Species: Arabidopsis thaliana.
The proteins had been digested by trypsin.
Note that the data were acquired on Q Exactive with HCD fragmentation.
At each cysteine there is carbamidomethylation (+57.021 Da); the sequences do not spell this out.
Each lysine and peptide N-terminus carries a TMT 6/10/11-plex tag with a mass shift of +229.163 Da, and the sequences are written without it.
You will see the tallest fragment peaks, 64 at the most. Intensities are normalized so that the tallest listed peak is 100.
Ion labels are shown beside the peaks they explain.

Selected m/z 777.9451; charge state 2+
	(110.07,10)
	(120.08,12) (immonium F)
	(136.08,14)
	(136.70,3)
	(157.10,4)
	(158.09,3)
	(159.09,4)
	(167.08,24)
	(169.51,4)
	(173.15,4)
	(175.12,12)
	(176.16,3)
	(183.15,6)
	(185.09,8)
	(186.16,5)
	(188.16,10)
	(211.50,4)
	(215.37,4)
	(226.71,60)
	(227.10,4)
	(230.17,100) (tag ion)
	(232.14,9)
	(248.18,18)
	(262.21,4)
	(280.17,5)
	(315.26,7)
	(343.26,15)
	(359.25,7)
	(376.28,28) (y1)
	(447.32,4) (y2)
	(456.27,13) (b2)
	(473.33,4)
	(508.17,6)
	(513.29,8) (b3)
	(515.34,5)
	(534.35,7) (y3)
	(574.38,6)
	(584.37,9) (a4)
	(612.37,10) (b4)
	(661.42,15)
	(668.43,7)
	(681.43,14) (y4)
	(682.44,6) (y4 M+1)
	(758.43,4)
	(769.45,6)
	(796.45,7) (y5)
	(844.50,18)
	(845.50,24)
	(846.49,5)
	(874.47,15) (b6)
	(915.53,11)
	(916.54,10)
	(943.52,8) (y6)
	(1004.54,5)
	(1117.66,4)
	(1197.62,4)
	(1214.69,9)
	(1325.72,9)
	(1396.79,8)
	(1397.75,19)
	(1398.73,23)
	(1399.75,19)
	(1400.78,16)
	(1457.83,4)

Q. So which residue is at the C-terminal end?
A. K, that is, lysine.

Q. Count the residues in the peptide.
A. The peptide is 10 residues long.

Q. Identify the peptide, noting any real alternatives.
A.
- PEGVFDFSAK (prob. 99%)

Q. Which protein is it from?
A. Co-chaperone protein p23-1 (P23-1, Q8L7U4), residues 34 to 43 (not unique: other genes encoding it, 3).